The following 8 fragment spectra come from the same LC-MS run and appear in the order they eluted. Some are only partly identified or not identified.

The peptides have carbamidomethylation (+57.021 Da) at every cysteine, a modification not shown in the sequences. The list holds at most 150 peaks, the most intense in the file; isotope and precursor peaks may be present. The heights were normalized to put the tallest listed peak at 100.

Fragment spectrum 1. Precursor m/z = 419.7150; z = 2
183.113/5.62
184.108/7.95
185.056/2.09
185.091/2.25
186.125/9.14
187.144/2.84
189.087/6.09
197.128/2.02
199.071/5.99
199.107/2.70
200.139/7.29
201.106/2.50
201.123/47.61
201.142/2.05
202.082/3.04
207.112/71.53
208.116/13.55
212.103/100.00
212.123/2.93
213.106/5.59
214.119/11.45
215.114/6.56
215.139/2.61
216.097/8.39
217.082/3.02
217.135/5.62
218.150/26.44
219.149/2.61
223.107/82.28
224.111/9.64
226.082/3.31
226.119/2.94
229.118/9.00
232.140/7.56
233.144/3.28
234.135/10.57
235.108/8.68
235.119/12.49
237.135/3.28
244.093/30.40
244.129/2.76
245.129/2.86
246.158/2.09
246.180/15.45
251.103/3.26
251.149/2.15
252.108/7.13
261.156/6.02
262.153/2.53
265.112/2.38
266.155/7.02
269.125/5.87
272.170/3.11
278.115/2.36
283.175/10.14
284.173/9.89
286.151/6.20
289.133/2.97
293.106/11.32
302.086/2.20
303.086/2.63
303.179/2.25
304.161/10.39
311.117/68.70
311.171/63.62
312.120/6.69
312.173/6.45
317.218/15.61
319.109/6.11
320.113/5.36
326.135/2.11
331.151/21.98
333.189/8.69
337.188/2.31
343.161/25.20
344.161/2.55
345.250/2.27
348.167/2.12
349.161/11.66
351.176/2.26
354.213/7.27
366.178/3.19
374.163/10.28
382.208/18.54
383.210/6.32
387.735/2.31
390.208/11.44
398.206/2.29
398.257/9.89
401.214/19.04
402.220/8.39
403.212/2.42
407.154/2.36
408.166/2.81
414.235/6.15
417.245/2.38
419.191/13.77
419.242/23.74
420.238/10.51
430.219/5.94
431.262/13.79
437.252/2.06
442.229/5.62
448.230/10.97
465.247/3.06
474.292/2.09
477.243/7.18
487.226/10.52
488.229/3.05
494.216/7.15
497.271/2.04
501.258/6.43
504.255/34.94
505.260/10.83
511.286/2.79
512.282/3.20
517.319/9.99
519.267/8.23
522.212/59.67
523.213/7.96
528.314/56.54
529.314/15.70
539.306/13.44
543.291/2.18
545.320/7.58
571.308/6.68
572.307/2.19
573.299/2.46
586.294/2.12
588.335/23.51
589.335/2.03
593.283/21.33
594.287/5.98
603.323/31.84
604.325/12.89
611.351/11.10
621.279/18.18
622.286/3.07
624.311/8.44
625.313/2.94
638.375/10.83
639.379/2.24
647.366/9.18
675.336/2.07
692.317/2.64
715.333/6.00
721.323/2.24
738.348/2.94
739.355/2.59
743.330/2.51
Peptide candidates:
  SFVNSAGR picked at isotope +1, probability 0.25
Precursor neutral mass: 837.415 Da (M+1 peak)
Annotation:
  207.112 a2
  208.116 a2 isotope
  215.114 y2-NH3
  232.140 y2
  235.108 b2
  286.151 y3-NH3
  303.179 y3
  390.208 y4
  487.226 y5-NH3
  488.229 y5-NH3 isotope
  504.255 y5
  505.260 y5 isotope
  586.294 y6-NH3
  603.323 y6
  604.325 y6 isotope

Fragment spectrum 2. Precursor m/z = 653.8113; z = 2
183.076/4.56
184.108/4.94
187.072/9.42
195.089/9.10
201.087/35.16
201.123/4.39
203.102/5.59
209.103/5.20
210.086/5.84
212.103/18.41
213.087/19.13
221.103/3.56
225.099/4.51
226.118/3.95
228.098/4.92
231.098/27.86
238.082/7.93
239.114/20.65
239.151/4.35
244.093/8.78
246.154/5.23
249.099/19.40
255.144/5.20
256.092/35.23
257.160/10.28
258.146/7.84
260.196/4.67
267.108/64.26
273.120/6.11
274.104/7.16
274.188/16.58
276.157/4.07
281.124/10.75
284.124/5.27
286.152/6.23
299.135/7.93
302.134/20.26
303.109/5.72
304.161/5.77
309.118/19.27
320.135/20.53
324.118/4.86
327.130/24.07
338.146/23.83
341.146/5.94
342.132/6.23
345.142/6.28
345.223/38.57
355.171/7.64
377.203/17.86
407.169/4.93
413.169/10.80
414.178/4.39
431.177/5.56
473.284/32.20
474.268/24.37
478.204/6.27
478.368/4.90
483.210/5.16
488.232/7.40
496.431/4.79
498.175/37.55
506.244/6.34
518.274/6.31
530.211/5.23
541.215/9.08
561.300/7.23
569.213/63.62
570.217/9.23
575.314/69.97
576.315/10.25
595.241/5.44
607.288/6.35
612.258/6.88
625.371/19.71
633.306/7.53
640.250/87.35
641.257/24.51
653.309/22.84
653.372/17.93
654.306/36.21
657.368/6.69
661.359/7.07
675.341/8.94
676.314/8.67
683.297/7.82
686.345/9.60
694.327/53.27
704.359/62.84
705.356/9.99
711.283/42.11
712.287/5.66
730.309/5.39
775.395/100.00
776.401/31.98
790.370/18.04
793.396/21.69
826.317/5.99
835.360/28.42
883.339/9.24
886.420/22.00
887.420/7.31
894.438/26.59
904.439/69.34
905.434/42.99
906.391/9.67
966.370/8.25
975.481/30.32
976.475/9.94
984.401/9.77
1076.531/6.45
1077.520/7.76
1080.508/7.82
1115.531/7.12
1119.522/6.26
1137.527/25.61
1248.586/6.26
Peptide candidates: not identified
Precursor neutral mass: 1305.608 Da

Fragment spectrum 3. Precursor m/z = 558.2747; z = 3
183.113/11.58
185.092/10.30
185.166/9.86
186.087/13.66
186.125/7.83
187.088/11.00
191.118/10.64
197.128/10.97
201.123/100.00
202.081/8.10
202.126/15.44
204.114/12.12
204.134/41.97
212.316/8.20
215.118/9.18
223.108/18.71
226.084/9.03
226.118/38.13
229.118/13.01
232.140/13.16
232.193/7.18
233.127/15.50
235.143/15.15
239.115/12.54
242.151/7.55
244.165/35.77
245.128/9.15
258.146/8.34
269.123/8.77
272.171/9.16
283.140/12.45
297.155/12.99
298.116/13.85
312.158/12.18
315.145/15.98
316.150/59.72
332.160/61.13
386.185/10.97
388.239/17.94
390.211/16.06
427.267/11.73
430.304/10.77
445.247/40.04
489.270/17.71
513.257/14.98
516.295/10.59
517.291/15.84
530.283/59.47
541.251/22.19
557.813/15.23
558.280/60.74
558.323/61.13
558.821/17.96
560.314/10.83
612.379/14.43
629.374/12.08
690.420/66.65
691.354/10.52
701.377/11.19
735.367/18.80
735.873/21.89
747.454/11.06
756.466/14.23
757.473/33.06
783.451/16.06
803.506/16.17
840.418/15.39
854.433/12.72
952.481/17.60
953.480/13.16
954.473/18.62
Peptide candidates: no confident match
Precursor neutral mass: 1671.802 Da

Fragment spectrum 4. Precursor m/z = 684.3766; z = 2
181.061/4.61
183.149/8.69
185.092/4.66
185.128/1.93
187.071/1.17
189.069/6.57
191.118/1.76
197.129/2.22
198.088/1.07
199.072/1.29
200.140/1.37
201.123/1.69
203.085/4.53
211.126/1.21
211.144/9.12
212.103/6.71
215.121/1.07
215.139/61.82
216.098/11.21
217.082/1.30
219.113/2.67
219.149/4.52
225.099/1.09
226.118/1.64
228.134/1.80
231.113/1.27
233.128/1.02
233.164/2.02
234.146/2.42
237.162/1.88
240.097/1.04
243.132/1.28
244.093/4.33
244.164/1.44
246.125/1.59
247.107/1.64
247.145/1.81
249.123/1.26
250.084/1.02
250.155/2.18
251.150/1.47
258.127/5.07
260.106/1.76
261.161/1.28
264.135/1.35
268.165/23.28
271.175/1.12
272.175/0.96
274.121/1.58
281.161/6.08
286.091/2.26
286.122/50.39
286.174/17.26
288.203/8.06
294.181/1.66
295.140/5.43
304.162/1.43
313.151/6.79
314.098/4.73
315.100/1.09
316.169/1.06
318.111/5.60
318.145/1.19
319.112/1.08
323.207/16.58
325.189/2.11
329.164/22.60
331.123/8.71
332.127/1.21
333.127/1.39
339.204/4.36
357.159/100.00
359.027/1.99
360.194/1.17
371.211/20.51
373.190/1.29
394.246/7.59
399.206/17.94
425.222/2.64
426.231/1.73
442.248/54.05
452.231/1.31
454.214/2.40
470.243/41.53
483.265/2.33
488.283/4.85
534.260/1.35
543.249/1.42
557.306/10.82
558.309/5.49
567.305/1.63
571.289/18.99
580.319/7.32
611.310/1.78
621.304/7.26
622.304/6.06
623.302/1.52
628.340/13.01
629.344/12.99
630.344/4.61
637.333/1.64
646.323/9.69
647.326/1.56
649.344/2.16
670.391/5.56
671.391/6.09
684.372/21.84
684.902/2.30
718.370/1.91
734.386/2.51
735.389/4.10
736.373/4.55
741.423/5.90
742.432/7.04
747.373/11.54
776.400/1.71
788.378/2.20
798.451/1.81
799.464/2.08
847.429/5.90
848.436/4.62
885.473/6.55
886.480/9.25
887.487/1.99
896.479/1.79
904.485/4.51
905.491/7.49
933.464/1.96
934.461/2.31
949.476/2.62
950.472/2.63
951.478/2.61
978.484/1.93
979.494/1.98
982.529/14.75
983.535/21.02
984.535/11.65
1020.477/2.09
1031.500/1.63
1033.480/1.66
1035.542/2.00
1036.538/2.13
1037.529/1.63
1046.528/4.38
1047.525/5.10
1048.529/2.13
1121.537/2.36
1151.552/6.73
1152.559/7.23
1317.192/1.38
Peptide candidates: no confident match
Precursor neutral mass: 1366.739 Da

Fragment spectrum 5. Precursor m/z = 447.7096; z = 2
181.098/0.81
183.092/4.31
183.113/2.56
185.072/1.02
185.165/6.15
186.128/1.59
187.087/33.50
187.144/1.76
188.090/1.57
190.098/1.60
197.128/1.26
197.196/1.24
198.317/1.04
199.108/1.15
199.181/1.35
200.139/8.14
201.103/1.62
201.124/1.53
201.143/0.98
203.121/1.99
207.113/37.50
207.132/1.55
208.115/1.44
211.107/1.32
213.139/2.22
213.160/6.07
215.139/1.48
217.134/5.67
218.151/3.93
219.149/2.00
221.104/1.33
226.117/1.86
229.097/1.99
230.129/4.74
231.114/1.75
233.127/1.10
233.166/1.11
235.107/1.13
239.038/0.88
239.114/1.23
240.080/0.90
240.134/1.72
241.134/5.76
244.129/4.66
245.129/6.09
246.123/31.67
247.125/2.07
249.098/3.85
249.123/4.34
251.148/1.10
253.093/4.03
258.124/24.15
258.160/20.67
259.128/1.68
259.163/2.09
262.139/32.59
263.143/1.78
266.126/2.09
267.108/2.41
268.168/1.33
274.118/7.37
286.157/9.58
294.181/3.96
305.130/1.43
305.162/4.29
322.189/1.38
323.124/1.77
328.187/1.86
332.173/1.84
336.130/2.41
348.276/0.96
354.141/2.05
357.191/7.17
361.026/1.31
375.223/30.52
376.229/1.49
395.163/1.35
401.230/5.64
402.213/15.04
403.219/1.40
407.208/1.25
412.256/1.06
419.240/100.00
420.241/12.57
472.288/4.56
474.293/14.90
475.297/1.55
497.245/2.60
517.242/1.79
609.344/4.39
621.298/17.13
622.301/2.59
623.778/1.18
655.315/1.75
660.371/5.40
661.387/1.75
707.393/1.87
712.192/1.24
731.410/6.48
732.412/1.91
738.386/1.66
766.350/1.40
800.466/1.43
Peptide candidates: unidentified
Precursor neutral mass: 893.405 Da

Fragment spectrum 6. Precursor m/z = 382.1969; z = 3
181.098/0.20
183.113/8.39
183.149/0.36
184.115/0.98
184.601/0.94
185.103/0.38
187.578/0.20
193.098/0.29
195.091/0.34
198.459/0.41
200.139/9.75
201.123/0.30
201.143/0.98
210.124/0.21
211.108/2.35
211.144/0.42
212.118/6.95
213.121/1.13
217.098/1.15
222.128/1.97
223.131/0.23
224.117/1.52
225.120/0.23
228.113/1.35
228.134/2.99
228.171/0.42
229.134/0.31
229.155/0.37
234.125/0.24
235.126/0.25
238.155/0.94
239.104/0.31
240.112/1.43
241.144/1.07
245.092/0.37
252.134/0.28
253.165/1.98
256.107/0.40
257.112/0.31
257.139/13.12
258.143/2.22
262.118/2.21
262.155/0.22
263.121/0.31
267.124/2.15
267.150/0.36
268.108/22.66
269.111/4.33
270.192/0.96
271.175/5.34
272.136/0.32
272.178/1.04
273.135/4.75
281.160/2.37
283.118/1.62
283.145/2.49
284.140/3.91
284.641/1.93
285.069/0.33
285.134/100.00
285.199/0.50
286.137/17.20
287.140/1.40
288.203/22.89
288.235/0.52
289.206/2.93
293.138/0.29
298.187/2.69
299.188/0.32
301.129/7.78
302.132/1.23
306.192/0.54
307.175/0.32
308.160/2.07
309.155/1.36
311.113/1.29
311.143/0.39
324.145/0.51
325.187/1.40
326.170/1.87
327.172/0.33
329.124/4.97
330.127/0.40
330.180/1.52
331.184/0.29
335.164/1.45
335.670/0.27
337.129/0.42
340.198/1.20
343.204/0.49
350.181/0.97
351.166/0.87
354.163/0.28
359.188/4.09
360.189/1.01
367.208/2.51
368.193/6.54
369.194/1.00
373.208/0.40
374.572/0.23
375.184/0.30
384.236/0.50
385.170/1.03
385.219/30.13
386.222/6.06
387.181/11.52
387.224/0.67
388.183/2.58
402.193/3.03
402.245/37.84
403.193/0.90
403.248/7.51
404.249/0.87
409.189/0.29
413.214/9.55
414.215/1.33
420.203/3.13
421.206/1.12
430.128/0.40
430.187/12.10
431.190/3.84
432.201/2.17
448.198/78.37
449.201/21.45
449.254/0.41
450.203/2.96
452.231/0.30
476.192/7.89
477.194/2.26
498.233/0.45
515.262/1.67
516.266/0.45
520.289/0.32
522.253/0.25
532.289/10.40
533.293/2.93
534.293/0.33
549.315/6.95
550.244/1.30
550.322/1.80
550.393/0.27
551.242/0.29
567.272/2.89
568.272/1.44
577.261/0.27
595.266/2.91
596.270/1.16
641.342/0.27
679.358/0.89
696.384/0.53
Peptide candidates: unknown
Precursor neutral mass: 1143.569 Da

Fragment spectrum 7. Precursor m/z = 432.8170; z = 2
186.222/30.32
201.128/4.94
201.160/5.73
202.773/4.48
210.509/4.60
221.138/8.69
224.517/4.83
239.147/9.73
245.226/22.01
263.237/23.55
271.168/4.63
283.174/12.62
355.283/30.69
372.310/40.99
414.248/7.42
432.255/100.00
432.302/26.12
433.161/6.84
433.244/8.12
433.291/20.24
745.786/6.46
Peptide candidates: no peptide assigned
Precursor neutral mass: 863.619 Da

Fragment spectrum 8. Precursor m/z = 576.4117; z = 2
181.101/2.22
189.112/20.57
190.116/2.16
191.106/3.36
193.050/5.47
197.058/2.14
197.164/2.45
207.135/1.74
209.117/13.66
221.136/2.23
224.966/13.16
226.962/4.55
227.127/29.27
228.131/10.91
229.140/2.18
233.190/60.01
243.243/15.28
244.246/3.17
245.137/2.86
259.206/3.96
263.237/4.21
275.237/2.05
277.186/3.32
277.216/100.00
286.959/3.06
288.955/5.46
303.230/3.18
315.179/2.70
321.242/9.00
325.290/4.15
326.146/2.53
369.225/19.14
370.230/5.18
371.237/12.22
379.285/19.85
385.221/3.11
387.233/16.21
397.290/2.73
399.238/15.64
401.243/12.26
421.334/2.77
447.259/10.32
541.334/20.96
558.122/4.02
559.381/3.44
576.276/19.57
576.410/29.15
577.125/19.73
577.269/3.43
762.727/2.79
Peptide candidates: unassigned
Precursor neutral mass: 1150.809 Da

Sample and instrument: The sample was sourced from Leishmania mexicana MHOM/GT/2001/U1103. Experimental condition: strain: MHOM/GT/2001/U1103 Cas9 T7; material: flagellar skeletons (axonemes) of promastigotes; genotype: parental (Cas9 T7); extract: detergent- and salt-insoluble flagellar skeleton fraction. The proteins had been digested by trypsin. Acquired on Q Exactive with HCD.